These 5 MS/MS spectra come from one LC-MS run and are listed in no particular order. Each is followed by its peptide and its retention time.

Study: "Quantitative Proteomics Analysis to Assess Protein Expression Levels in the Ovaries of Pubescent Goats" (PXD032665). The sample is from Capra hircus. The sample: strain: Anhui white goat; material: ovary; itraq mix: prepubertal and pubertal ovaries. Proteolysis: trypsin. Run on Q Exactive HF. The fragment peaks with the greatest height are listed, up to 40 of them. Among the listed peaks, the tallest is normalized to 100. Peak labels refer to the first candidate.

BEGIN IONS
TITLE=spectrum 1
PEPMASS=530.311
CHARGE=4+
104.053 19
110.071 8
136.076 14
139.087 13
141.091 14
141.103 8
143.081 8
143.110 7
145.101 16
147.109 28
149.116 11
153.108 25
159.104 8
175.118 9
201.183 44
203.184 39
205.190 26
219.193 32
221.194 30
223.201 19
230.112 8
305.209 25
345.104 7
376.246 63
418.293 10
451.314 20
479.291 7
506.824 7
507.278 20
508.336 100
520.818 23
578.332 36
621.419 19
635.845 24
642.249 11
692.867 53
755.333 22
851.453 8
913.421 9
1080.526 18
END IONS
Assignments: 451.31 [y1 +K[iTRAQ8plex]], 508.34 [y2 +G], 621.42 [y3 +L], 376.25 [b1 +[iTRAQ8plex]-A], 520.82 [b4++ +MTK[iTRAQ8plex]], 578.33 [b5++ +D], 635.85 [b6++ +N[Deamidated]], 692.87 [b7++ +N], 479.29 [a2], 345.10 [int(DN[Deamidated]N)], 104.05 [immonium M], 305.21 [whole tag]
Assignment: [iTRAQ8plex]-AMTK[iTRAQ8plex]DN[Deamidated]NLLGK[iTRAQ8plex]
Certainty: 0.85
Alternative assignments: [iTRAQ8plex]-AMTK[iTRAQ8plex]DNN[Deamidated]LLGK[iTRAQ8plex] [0.15]
Same sequence; the site is what is uncertain.
Retention time: 34.2 min

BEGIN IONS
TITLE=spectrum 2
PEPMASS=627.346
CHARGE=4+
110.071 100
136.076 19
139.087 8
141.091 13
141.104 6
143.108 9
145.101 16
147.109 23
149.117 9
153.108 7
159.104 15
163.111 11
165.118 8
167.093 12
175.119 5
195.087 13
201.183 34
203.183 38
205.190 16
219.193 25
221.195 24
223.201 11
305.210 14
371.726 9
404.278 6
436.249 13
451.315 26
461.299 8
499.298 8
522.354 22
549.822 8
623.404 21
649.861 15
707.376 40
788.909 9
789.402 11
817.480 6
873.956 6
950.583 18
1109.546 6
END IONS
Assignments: 451.32 [y1 +K[iTRAQ8plex]], 522.35 [y2 +A], 623.40 [y3 +T], 817.48 [y5 +GH], 436.25 [b1 +[iTRAQ8plex]-M], 499.30 [b3++ +K[iTRAQ8plex]E], 549.82 [b4++ +T], 649.86 [b6++ +AE], 707.38 [b7++ +N[Deamidated]], 788.91 [b8++ +Y], 873.96 [b10++ +LG], 371.73 [y4-H2O++], 167.09 [int(GH-CO)], 195.09 [int(GH)], 110.07 [immonium H], 136.08 [immonium Y], 305.21 [whole tag]
Assignment: [iTRAQ8plex]-MK[iTRAQ8plex]ETAEN[Deamidated]YLGHTAK[iTRAQ8plex]
Certainty: 0.99
Alternative assignments: n/a
Retention time: 31.2 min

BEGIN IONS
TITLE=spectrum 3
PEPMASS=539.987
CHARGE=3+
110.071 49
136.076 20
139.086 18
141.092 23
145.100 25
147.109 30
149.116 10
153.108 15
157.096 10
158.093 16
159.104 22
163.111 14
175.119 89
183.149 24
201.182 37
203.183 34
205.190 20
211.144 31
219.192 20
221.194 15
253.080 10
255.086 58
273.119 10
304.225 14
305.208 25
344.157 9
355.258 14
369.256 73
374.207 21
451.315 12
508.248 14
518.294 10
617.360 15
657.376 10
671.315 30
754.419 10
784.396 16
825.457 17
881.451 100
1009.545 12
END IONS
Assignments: 175.12 [y1 +R], 508.25 [y4 +FAD], 671.32 [y5 +Y], 784.40 [y6 +L], 881.45 [y7 +P], 369.26 [b1++ +[iTRAQ8plex]-K[iTRAQ8plex]], 158.09 [y1-NH3], 273.12 [y2-NH3], 344.16 [y3-NH3], 374.21 [int(PLY)], 136.08 [immonium Y]
Assignment: [iTRAQ8plex]-K[iTRAQ8plex]PLYFADR
Certainty: 0.99
Alternative assignments: n/a
Retention time: 34.8 min

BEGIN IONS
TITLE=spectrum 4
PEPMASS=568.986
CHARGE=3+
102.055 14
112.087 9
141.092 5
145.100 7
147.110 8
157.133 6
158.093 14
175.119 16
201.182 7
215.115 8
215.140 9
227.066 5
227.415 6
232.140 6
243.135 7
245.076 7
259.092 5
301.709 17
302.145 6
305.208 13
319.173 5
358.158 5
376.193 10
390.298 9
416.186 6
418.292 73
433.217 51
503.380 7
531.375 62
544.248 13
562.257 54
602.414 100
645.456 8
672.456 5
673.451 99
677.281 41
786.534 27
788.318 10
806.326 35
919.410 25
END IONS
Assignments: 175.12 [y1 +R], 232.14 [y2 +G], 319.17 [y3 +S], 376.19 [y4 +G], 433.22 [y5 +G], 562.26 [y6 +E], 677.28 [y7 +D], 806.33 [y8 +E], 919.41 [y9 +L], 418.29 [b1 +[iTRAQ8plex]-L], 531.38 [b2 +L], 602.41 [b3 +A], 673.45 [b4 +A], 786.53 [b5 +L], 158.09 [y1-NH3], 215.12 [y2-NH3], 302.15 [y3-NH3], 416.19 [y5-NH3], 544.25 [y6-H2O], 788.32 [y8-H2O], 390.30 [a1], 503.38 [a2], 645.46 [a4], 215.14 [int(LE-CO)], 227.07 [int(ED-H2O)], 243.14 [int(LE)], 245.08 [int(ED)], 358.16 [int(LED)], 102.06 [immonium E], 112.09 [immonium R-NH3]
Assignment: [iTRAQ8plex]-LLAALLEDEGGSGR
Certainty: 0.99
Alternative assignments: n/a
Retention time: 58.5 min

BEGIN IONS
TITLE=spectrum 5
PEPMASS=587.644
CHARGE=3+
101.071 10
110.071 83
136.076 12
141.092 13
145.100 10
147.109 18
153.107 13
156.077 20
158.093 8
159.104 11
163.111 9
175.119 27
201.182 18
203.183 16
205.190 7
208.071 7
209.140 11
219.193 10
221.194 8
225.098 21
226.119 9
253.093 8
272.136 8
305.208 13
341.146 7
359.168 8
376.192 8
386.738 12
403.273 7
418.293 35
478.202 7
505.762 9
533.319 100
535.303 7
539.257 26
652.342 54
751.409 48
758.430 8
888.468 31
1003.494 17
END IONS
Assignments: 175.12 [y1 +R], 376.19 [y3 +SN], 539.26 [y4 +Y], 652.34 [y5 +L], 751.41 [y6 +V], 888.47 [y7 +H], 1003.49 [y8 +N[Deamidated]], 418.29 [b1 +[iTRAQ8plex]-L], 533.32 [b2 +D], 758.43 [b4 +PQ], 505.76 [b6++ +N[Deamidated]H], 158.09 [y1-NH3], 272.14 [y2-NH3], 359.17 [y3-NH3], 225.10 [int(N[Deamidated]H-CO)], 226.12 [int(PQ)], 253.09 [int(N[Deamidated]H)], 341.15 [int(DPQ)], 478.20 [int(PQN[Deamidated]H)], 101.07 [immonium Q], 110.07 [immonium H], 136.08 [immonium Y]
Assignment: [iTRAQ8plex]-LDPQN[Deamidated]HVLYSNR
Certainty: 0.99
Alternative assignments: n/a
Retention time: 32.2 min